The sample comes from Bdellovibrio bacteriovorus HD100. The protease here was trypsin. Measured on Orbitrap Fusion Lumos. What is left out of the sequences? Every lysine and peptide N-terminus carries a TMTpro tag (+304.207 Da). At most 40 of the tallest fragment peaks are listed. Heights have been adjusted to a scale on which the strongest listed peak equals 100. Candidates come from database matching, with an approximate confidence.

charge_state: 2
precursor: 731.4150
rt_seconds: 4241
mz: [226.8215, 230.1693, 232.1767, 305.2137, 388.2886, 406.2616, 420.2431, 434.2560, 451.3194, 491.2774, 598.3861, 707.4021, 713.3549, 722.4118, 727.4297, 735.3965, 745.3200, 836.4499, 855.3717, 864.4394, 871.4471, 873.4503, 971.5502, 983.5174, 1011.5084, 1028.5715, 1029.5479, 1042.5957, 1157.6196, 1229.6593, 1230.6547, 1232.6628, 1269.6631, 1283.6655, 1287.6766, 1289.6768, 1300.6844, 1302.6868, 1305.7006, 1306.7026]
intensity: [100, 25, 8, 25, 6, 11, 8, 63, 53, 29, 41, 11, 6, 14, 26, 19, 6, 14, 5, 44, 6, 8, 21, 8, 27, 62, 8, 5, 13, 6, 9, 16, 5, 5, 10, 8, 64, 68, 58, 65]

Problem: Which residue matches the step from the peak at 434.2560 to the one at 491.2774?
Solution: The gap comes to 57.0214. The residue that fits is glycine (G), residue mass 57.0215.

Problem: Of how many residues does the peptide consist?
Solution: A total of 7 residues.

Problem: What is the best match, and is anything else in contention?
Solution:
1. EGPFEFK (almost certain)

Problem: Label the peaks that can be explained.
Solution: 434.2560 is b1, 1028.5715 is y6, 451.3194 is y1, 864.4394 is b5, 598.3861 is y2, 491.2774 is b2, 1011.5084 is b6, 727.4297 is y3, 305.2137 is tag ion, 971.5502 is y5, 735.3965 is b4, 722.4118 is precursor-H2O^2, 836.4499 is a5, 406.2616 is a1, 707.4021 is a4, 983.5174 is a6

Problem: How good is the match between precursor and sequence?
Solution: m/z calculated: 731.4153. Resulting error: -0.4 ppm.

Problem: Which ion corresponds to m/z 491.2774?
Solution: The identity of the m/z 491.2774 peak is b2: the first 2 residues (EG), charge 1+.

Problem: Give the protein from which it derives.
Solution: Uncharacterized protein (Bd1948, Q6MLQ9), residues 86 to 92.

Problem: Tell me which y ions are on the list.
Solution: y1, y2, y3, y5 and y6.